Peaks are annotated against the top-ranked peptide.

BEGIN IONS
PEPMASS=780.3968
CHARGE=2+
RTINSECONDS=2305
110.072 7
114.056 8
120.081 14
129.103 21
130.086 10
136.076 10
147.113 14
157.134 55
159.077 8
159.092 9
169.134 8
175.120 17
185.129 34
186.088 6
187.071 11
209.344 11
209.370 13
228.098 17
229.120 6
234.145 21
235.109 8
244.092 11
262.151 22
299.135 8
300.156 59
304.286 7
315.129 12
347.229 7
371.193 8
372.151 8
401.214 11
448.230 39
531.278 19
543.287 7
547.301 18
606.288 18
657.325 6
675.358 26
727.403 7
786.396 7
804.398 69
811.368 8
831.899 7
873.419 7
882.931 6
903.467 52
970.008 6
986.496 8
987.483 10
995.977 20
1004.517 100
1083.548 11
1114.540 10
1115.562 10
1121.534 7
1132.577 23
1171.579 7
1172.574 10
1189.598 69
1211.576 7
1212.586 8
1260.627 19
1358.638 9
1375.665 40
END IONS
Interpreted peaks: 175.120: y1 +R, 262.151: y2 +S, 448.230: y3 +W, 547.301: y4 +V, 675.358: y5 +Q, 804.398: y6 +E, 903.467: y7 +V, 1004.517: y8 +T, 1132.577: y9 +Q, 1189.598: y10 +G, 1260.627: y11 +A, 1375.665: y12 +D, 185.129: b2 +AI, 300.156: b3 +D, 371.193: b4 +A, 657.325: b7 +GQT, 786.396: y6-H2O, 986.496: y8-H2O, 987.483: y8-NH3, 1115.562: y9-NH3, 1171.579: y10-H2O, 1172.574: y10-NH3, 1358.638: y12-NH3, 157.134: a2, 159.077: DA-CO internal, 186.088: GQ internal, 187.071: DA internal, 229.120: ID internal, 244.092: DAG internal, 372.151: DAGQ internal, 159.092: immonium W
Leading candidate: AIDAGQTVEQVWSR
Confidence: 0.99
Alternatives: none
Mods: none | Formula: C67H106N20O23 | Calculated mass: 1558.7740 Da | Error: +3.3 ppm | Explained intensity: 69% | Cleavages seen: 12 of 13 | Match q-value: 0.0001 | Taxon: Toxoplasma gondii | Measured neutral mass: 1558.779 Da | Order not fixed by the main ion series: A1-I2

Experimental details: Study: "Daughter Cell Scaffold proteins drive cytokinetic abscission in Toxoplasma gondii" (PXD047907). Organism of origin: Toxoplasma gondii GT1. Conditions of this sample: material: tachyzoites. The proteins had been digested by trypsin. Analysis was carried out on Q Exactive.